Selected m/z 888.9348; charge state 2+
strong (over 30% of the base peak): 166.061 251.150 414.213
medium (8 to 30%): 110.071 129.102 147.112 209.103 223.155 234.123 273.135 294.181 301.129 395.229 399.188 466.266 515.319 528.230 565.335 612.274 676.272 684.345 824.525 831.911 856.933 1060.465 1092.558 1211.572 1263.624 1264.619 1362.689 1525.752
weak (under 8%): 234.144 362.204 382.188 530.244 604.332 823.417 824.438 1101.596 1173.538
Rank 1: M[+15.9949]RQEDPTWIIEQSK
Conf.: good, 90%
Other possibilities: none
PTMs: oxidation on M1; Theoretical neutral mass: 1775.8512 Da; Bond coverage: 6 of 13; Measured neutral mass: 1775.855 Da
Annotation:
129.10	y1-H2O
147.11	y1
234.14	y2
362.20	y3
604.33	y5
612.27	b5-CH4SO
676.27	b5
856.93	precursor-CH4SO++
1060.47	b8
1101.60	y9
1173.54	b9
Likely interfering peptide: IHYVGNPTAEEVATFK, charge 2, m/z 888.45; its peaks: b2 251.15, y2 294.18, y3 395.23, b3 414.21, y4 466.27, y5 565.34, b6 684.35, y7 823.42, y10 1092.56, b11 1211.57, y12 1263.62, y13 1362.69, y14 1525.75

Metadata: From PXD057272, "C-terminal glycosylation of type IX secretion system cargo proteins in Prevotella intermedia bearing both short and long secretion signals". Taxonomy: Prevotella intermedia ATCC 25611 = DSM 20706. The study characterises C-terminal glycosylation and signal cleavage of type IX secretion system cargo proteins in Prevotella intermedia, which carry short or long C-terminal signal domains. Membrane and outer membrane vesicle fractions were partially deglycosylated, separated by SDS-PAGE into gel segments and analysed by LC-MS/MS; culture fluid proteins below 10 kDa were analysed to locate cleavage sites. The sample: strain: ATCC 25611; medium: brain-heart infusion and tryptic soy broth with hemin, vitamin K and cysteine; time: 24 h growth. Digestion enzyme: trypsin. MS/MS acquired on Orbitrap Fusion Lumos.